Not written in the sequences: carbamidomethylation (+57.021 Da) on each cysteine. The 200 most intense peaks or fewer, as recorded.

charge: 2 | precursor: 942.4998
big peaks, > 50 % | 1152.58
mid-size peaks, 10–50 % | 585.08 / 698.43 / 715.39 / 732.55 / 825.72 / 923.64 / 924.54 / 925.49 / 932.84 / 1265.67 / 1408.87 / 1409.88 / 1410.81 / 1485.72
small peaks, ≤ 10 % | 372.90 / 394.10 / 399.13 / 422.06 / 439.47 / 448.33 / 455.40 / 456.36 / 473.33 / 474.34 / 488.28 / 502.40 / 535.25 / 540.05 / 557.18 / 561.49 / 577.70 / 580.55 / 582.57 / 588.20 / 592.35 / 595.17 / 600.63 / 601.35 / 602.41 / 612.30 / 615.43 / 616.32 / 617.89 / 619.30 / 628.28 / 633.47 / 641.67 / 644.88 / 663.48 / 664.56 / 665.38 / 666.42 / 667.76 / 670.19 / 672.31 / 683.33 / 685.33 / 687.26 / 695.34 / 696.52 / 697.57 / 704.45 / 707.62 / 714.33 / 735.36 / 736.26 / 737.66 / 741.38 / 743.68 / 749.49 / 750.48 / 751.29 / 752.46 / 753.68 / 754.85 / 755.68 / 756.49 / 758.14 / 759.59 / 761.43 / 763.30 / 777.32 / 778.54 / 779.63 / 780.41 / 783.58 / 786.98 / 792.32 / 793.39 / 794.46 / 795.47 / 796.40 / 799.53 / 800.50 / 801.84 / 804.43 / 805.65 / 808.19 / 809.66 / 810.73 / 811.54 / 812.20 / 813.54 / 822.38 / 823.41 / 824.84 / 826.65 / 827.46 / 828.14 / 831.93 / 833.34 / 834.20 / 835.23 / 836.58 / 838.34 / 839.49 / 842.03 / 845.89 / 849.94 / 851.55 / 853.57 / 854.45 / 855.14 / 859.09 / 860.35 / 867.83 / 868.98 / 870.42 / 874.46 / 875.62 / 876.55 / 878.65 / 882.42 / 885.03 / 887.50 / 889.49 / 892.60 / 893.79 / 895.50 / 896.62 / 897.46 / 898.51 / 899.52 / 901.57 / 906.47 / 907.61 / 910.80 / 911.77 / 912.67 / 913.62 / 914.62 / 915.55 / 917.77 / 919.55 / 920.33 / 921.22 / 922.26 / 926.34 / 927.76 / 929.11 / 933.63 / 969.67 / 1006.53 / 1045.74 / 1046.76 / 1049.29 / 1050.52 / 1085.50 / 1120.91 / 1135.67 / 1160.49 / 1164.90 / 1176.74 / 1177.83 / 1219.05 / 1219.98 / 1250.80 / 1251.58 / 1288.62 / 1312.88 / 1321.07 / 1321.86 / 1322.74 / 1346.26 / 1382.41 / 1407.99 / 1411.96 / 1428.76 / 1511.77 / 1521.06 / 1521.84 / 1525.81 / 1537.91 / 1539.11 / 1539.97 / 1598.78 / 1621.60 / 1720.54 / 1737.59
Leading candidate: NGNIGYIPYNYIEIIK
Estimated confidence: fairly high, 90%
Other candidates: none
Mods: none; Chemical formula: C89H134N20O25; Matched intensity: 27%; Protein's organism: Saccharomyces cerevisiae
Matched peaks:
1152.58,y9
1265.67,y10
1428.76,y11
1485.72,y12
1598.78,y13
399.13,b4
456.36,b5
619.30,b6
732.55,b7
761.43,y6-NH3
874.46,y7-H2O
601.35,b6-H2O
602.41,b6-NH3
714.33,b7-H2O
715.39,b7-NH3 or y11++

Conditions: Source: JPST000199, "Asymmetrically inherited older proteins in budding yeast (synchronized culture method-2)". This sample is of Saccharomyces cerevisiae origin. Conditions of this sample: run type: fraction series; material: daughter cells; time: one synchronized cell cycle from virgin G1 cells; fraction: 9. Proteins were cut into peptides with trypsin. Spectra from LTQ Orbitrap. Low-resolution MS/MS; allow 0.5 m/z on fragment masses.